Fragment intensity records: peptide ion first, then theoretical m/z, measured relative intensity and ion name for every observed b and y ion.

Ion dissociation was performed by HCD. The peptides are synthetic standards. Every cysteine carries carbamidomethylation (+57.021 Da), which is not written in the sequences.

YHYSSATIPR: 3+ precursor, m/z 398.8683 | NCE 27
136.589 <40> "y2^2"
175.119 <200> "y1"
193.132 <10> "y3^2"
272.172 <1000> "y2"
301.130 <340> "b2"
385.256 <210> "y3"
405.674 <10> "b7^2"
464.193 <140> "b3"
486.303 <450> "y4"
551.225 <40> "b4"
557.341 <50> "y5"
638.257 <60> "b5"
709.294 <70> "b6"
810.342 <60> "b7"

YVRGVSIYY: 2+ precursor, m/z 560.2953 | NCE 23
182.081 <500> "y1"
345.145 <520> "y2"
388.227 <40> "b7^2"
419.240 <10> "b3"
469.758 <90> "b8^2"
575.330 <60> "b5"
662.362 <70> "b6"
775.446 <1000> "b7"
857.452 <30> "y7"
938.509 <690> "b8"

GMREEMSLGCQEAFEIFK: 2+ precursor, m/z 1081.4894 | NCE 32
147.113 <730> "y1"
294.181 <1000> "y2"
407.265 <490> "y3"
536.308 <440> "y4"
603.255 <190> "b5"
683.376 <210> "y5"
704.786 <540> "b12^2"
734.296 <280> "b6"
740.305 <430> "b13^2"
934.412 <640> "b8"
991.434 <260> "b9"
1151.464 <340> "b10"
1228.567 <260> "y10"
1279.523 <340> "b11"
1408.565 <460> "b12"
1479.603 <350> "b13"
1626.671 <370> "b14"
1755.714 <760> "b15"
1868.798 <390> "b16"

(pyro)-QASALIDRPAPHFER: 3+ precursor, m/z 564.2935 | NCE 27
175.119 <30> "y1"
183.076 <20> "b2"
270.108 <90> "b3"
341.146 <350> "b4"
343.174 <120> "y5^2"
419.725 <20> "b8^2"
427.219 <20> "y7^2"
454.230 <160> "b5"
505.270 <220> "y8^2"
562.783 <450> "y9^2"
567.314 <30> "b6"
588.289 <40> "y4"
619.325 <1000> "y10^2"
620.825 <30> "b12^2"
675.867 <610> "y11^2"
685.342 <100> "y5"
711.386 <130> "y12^2"
754.902 <80> "y13^2"
756.379 <10> "y6"
758.881 <10> "b14^2"
838.442 <30> "b8"
853.432 <40> "y7"
1006.532 <60> "b10"